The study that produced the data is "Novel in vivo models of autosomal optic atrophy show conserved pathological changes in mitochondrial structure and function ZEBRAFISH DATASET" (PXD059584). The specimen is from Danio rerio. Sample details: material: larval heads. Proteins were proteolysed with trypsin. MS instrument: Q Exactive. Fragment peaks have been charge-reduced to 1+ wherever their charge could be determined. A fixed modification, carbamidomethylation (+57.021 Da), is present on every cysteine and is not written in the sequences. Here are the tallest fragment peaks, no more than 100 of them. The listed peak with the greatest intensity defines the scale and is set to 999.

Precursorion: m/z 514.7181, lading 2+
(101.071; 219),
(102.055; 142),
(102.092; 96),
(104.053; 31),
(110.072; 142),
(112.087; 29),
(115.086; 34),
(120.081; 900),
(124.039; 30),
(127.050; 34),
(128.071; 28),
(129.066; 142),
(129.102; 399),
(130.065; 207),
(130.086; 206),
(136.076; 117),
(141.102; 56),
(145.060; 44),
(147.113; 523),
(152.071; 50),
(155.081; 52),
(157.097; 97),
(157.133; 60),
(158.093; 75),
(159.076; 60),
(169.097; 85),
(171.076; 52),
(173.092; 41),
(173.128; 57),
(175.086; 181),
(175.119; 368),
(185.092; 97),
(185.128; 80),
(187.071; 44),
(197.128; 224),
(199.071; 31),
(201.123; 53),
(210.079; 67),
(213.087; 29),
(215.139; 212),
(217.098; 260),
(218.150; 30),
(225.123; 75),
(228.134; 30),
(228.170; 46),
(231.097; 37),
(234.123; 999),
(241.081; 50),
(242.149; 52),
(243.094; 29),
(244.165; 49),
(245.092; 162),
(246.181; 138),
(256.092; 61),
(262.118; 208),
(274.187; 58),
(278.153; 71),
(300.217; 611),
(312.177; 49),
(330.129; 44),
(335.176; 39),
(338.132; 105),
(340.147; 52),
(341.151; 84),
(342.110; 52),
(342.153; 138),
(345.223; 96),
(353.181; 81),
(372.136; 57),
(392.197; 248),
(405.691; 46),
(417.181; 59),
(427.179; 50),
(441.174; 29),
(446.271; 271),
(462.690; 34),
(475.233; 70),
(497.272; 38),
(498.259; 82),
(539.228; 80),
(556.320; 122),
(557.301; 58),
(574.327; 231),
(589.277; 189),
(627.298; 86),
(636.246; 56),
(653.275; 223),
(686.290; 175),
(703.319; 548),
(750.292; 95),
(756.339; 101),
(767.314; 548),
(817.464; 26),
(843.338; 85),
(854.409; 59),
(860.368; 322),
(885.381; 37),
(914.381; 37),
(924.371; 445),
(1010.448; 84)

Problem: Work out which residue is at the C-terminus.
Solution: Lysine, K.

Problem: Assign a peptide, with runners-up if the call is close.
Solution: NFNNM[Oxidation]GGMK
Confidence in the match: 0.99

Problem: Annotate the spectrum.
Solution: 104.053 (imm. M) | 120.081 (imm. F) | 129.102 (y1-H2O) | 130.086 (y1-NH3) | 147.113 (y1) | 234.123 (a2) | 245.092 (b2-NH3) | 262.118 (b2) | 278.153 (y2) | 335.176 (y3) | 392.197 (y4) | 475.233 (y5-CH4SO) | 539.228 (y5) | 589.277 (y6-CH4SO) | 636.246 (y6-NH3) | 653.275 (y6) | 703.319 (y7-CH4SO) | 750.292 (y7-NH3) | 767.314 (y7) | 914.381 (y8)

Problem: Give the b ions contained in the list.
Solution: b2.

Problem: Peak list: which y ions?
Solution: y1, y2, y3, y4, y5, y6, y7 and y8.